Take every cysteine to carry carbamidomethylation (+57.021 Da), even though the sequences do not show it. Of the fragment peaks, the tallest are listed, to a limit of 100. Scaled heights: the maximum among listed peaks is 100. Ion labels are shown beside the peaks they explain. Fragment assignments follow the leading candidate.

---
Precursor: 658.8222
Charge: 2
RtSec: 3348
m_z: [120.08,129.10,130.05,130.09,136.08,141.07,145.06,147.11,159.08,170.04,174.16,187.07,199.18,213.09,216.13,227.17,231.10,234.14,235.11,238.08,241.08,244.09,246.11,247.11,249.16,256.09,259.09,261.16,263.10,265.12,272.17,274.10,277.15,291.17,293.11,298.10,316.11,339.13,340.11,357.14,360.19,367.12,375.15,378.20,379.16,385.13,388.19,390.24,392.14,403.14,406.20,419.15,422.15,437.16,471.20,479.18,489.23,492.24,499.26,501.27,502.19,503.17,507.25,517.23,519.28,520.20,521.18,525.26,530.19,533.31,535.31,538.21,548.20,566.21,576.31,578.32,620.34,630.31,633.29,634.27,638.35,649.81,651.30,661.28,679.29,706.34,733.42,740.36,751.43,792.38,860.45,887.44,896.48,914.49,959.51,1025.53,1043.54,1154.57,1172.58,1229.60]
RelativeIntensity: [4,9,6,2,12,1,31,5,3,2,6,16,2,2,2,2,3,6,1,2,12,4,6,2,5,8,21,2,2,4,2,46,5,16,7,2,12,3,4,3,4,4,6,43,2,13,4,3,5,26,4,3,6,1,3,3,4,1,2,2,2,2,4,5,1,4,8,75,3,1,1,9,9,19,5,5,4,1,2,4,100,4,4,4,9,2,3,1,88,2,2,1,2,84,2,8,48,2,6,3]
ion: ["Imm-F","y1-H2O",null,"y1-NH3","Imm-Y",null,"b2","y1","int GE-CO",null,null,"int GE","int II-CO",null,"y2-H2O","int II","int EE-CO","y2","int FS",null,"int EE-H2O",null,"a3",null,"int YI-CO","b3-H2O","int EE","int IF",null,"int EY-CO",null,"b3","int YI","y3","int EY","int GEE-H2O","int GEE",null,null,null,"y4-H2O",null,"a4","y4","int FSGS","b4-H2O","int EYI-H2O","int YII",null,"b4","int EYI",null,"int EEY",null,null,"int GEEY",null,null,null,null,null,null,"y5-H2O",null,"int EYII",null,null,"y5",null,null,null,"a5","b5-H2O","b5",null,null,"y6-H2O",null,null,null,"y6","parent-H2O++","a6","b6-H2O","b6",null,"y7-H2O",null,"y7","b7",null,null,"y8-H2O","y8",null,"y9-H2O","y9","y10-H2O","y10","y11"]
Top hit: SGEEYIIFSGSK [firm, 99%]
Modifications: none | Mass error: +0.2 ppm | Bond coverage: 11 of 11 | Protein's organism: Candida albicans | Precursor neutral mass: 1315.630 Da | Residues whose order the peaks leave open: none

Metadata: Organism: Candida albicans. Experimental condition: strain: SC5314; material: biofilm-derived extracellular vesicles; medium: RPMI 1640 with HEPES; time: 48 h biofilm growth. Protein digestion was performed with trypsin. Mass spectrometer: Q Exactive HF.